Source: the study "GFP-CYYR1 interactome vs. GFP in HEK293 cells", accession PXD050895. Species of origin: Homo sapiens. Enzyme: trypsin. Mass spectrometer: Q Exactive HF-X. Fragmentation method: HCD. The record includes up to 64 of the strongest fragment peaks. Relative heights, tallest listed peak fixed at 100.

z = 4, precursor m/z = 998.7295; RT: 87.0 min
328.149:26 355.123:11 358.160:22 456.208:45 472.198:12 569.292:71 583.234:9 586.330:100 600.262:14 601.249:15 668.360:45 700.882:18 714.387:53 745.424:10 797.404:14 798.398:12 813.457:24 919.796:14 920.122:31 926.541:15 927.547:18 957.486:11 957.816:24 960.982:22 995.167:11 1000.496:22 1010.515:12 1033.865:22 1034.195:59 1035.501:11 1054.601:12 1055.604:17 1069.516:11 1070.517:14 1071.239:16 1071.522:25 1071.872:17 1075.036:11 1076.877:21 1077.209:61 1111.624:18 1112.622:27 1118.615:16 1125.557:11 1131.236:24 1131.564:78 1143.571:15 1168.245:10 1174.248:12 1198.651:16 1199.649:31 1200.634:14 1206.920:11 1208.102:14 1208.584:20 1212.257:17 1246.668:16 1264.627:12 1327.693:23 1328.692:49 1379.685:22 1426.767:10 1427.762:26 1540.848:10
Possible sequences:
- DIENQYETQITQ(+0.98)IEHEVSSSGQEVQSSAKEVTQLR | 50%
- DIENQYETQ(+0.98)ITQIEHEVSSSGQEVQSSAKEVTQLR | 20%
- DIENQYETQITQIEHEVSSSGQEVQSSAKEVTQLR with an M+1 precursor | 10%
- DIENQ(+0.98)YETQITQIEHEVSSSGQEVQSSAKEVTQLR | 10%
Neutral mass: 3990.889 Da
Ions assigned under the best match:
745.424 → y6
1118.615 → y10
1246.668 → y11
960.982 → y18++
1010.515 → y19++
1075.036 → y20++
1143.571 → y21++
1208.102 → y22++
1264.627 → y23++
1379.685 → y25++
920.122 → y25+++
957.816 → y26+++
1000.496 → y27+++
1034.195 → y28+++
1077.209 → y29+++
1131.564 → y30+++
1174.248 → y31+++
1212.257 → y32+++
358.160 → b3
472.198 → b4
600.262 → b5
926.541 → y8-H2O
1328.692 → y12-NH3
583.234 → b5-NH3